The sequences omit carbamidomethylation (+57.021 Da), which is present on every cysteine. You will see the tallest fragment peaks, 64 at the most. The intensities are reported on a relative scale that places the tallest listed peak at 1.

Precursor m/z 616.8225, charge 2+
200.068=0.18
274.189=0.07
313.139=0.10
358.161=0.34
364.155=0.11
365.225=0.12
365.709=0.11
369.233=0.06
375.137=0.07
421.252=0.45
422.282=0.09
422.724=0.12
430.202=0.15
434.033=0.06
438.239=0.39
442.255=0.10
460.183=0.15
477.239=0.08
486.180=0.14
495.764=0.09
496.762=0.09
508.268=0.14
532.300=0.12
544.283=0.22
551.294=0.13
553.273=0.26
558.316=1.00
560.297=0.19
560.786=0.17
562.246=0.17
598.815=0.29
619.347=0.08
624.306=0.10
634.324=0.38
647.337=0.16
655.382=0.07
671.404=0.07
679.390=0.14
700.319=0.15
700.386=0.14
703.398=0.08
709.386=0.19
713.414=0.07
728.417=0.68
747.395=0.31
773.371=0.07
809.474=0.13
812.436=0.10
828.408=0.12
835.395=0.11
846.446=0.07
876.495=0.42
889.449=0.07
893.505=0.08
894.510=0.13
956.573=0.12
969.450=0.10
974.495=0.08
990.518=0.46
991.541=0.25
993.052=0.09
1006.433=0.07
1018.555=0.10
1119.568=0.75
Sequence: IEDFGLHFVR
Certainty: near certain
Modifications: none; Chemical formula: C58H85N15O15; Theoretical neutral mass: 1231.6350 Da; Taxon: Homo sapiens
Peak annotations: y2 274.189; b3 358.161; y3 421.252; y8^2 495.764; y4 558.316; b5 562.246; y5 671.404; y6 728.417; y8 990.518; y9 1119.568

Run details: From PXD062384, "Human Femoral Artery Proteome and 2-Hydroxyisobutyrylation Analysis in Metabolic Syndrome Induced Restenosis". Species: Homo sapiens. Enzymatic digestion was performed using trypsin. Mass spectrometer: timsTOF Pro. Fragments with a clear isotope pattern were recalculated as singly charged ions.